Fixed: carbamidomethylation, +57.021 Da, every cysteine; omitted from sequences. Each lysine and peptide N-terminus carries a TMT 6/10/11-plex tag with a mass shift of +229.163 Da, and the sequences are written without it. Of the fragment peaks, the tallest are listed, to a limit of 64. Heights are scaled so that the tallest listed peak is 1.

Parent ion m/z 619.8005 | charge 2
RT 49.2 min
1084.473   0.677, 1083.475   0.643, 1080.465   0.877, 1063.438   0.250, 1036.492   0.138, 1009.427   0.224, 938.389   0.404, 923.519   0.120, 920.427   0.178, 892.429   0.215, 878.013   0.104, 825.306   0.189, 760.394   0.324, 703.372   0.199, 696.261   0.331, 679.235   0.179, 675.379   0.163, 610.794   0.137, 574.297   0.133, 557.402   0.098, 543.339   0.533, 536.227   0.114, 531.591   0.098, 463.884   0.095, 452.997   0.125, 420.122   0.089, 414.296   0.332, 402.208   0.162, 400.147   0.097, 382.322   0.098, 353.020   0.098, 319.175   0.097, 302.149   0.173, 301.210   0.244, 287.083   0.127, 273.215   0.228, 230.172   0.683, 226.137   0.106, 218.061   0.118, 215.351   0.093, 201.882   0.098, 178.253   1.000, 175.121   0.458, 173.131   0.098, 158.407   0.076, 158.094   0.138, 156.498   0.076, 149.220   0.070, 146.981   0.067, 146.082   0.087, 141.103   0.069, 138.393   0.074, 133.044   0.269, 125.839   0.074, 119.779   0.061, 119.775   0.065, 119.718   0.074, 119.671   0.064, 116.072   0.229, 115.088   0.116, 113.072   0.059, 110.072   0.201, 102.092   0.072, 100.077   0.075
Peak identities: 133.044 [immonium C(cam)]; 158.094 [y1-NH3]; 175.121 [y1]; 230.172 [cleaved tag]; 273.215 [a1]; 301.210 [b1]; 302.149 [y3-NH3]; 319.175 [y3]; 414.296 [b2]; 536.227 [y5]; 543.339 [b3]; 610.794 [parent-H2O++]; 675.379 [a4]; 679.235 [y6-NH3]; 696.261 [y6]; 703.372 [b4]; 760.394 [b5]; 825.306 [y7]; 892.429 [a6]; 920.427 [b6]; 938.389 [y8]
Peptide matches:
  ALQ[Deamidated]CGCGSR, 99%
Modifications: deamidation on Q3
Elemental formula: C45[13C]4H84N15[15N]O17S2
Precursor error: +9.5 ppm
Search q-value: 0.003
Protein's organism: Desulfitobacterium hafniense
Neutral mass: 1237.586 Da

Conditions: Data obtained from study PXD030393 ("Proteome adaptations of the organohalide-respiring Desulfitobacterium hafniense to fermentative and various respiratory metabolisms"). Organism(s): Desulfitobacterium hafniense DCB-2. Sample details: strain: DCB-2; material: cells; extract: OFF-Gel peptide fraction; fraction: 08. Proteolysis was carried out with trypsin. MS2 spectra: HCD, acquired on Orbitrap Fusion Lumos.